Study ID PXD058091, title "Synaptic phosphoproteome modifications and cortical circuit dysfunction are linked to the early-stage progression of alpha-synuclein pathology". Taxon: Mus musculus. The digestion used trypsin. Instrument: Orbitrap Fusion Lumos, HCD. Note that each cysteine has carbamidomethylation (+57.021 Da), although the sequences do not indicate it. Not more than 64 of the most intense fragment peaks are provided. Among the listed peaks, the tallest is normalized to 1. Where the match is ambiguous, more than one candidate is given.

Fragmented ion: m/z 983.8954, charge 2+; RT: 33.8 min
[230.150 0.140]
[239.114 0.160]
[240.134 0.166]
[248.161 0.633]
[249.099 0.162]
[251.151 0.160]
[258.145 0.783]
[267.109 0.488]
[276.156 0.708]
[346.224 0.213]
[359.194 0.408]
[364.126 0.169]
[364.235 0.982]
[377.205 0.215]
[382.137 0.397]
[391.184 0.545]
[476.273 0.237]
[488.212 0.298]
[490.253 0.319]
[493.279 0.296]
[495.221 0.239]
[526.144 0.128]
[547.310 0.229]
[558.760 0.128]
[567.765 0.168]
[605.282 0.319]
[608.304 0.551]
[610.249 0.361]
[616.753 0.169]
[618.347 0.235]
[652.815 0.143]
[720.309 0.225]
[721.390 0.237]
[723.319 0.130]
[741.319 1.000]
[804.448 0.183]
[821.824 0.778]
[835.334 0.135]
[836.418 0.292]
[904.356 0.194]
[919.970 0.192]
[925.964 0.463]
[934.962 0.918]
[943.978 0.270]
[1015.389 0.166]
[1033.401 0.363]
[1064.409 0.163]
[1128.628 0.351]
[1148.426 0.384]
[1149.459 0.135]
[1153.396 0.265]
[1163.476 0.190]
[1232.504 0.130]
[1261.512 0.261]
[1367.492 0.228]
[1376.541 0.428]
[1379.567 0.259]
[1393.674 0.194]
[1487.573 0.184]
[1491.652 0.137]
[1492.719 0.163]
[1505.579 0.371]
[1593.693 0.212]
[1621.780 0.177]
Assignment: LLHEDLDES(ph)DDDVDEK
Confidence in the match: almost certain
Elemental formula: C77H120N19O39P
Calculated monoisotopic mass: 1965.7728 Da
Backbone bonds with an ion: 11 of 15
Protein: Arf-GAP with SH3 domain, ANK repeat and PH domain-containing protein 2 (Asap2, Q7SIG6)
Protein positions: 696-711
Taxon: Mus musculus
What each peak is:
364.235	b3+
258.145	y2-H2O+
821.824	y14-H3PO4++
276.156	y2+
608.304	b5+
391.184	y3+
267.109	int. HE
1376.541	y12-H3PO4+
382.137	int. HED
1148.426	y10-H3PO4+
1505.579	y13-H3PO4+
1033.401	y9-H3PO4+
490.253	y4+
605.282	y5+
493.279	b4+
836.418	b7+
1261.512	y11-H3PO4+
1379.567	b12-H3PO4+
495.221	int. LHED
721.390	b6+
720.309	y6+
346.224	b3-H2O+
904.356	y8-H3PO4+
364.126	int. HED-H2O
249.099	int. HE-H2O
251.151	int. LH
239.114	int. HE-CO
835.334	y7+